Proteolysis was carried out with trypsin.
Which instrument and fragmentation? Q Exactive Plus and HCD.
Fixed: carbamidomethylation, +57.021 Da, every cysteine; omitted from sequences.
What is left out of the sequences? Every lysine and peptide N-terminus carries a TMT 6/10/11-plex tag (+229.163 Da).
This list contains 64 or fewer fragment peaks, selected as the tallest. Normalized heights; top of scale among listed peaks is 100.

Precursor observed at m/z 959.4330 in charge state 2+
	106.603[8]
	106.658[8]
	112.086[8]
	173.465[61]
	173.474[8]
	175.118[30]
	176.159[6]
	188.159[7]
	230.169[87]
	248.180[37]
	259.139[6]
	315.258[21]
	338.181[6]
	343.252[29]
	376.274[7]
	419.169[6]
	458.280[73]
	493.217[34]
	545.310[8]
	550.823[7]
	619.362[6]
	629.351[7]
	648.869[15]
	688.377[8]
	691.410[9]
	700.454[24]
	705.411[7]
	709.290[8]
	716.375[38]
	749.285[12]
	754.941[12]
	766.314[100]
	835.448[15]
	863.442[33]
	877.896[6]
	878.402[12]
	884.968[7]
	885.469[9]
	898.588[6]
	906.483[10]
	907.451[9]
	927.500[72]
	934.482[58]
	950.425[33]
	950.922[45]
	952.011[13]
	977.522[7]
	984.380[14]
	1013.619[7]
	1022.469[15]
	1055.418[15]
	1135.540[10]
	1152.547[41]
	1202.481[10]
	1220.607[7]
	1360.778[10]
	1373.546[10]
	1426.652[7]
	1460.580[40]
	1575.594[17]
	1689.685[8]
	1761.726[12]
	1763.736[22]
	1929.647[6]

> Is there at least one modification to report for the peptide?
Yes, record dioxidation on W8.

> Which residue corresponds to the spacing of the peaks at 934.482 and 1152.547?
For a gap of 218.065, the match is tryptophan (W) with dioxidation, with residue mass 218.069.

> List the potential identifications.
LDSGNFAW[Dioxidation]GSEGCTR 0.90

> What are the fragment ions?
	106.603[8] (unknown)
	106.658[8] (unknown)
	112.086[8] (Imm-R-NH3)
	173.465[61] (unknown)
	173.474[8] (unknown)
	175.118[30] (y1)
	176.159[6] (unknown)
	188.159[7] (unknown)
	230.169[87] (cleaved tag)
	248.180[37] (unknown)
	259.139[6] (y2-NH3)
	315.258[21] (a1)
	338.181[6] (unknown)
	343.252[29] (b1)
	376.274[7] (unknown)
	419.169[6] (y3-NH3)
	458.280[73] (b2)
	493.217[34] (y4)
	545.310[8] (b3)
	550.823[7] (unknown)
	619.362[6] (unknown)
	629.351[7] (unknown)
	648.869[15] (unknown)
	688.377[8] (a5)
	691.410[9] (unknown)
	700.454[24] (unknown)
	705.411[7] (unknown)
	709.290[8] (y6)
	716.375[38] (b5)
	749.285[12] (y7-NH3)
	754.941[12] (unknown)
	766.314[100] (y7)
	835.448[15] (a6)
	863.442[33] (b6)
	877.896[6] (unknown)
	878.402[12] (unknown)
	884.968[7] (unknown)
	885.469[9] (unknown)
	898.588[6] (unknown)
	906.483[10] (a7)
	907.451[9] (unknown)
	927.500[72] (unknown)
	934.482[58] (b7)
	950.425[33] (p-H2O^2)
	950.922[45] (p-NH3^2)
	952.011[13] (unknown)
	977.522[7] (unknown)
	984.380[14] (y8)
	1013.619[7] (unknown)
	1022.469[15] (unknown)
	1055.418[15] (y9)
	1135.540[10] (unknown)
	1152.547[41] (b8)
	1202.481[10] (y10)
	1220.607[7] (unknown)
	1360.778[10] (unknown)
	1373.546[10] (y12)
	1426.652[7] (unknown)
	1460.580[40] (y13)
	1575.594[17] (y14)
	1689.685[8] (unknown)
	1761.726[12] (unknown)
	1763.736[22] (unknown)
	1929.647[6] (unknown)

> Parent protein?
40S ribosomal protein S8 (CTHT_0005360, G0RY45, Chaetomium thermophilum), residues 60 to 74.